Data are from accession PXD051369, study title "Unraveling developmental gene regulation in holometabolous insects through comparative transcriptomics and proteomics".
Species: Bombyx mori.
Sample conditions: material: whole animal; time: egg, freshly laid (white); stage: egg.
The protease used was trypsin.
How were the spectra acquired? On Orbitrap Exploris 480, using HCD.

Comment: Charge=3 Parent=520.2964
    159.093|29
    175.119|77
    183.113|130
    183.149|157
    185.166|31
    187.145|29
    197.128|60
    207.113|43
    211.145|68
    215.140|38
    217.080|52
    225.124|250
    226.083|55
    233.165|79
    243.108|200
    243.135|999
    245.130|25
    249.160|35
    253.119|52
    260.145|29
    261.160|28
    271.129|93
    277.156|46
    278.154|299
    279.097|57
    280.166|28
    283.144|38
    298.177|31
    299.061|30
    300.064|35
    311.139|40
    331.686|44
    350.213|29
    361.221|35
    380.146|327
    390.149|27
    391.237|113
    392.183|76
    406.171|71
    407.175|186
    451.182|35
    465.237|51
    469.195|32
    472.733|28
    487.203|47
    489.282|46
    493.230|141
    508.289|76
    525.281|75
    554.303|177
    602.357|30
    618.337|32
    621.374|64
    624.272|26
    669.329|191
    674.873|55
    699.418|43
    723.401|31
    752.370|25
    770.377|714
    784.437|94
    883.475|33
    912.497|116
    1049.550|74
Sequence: IPLSVHQYLFSVR
P(correct): 0.99
Mods: none; Monoisotopic mass: 1557.8667 Da; Error: +0.4 ppm; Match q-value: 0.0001; Protein: NudC domain-containing protein 1 (A0A8R2AMK7); Observed mass: 1557.867 Da
Explained peaks: 175.119: y1+, 183.149: a2+, 211.145: b2+, 361.221: y3+, 508.289: y4+, 525.281: y8++, 618.337: y10++, 621.374: y5+, 674.873: y11++, 723.401: y12++, 784.437: y6+, 912.497: y7+, 1049.550: y8+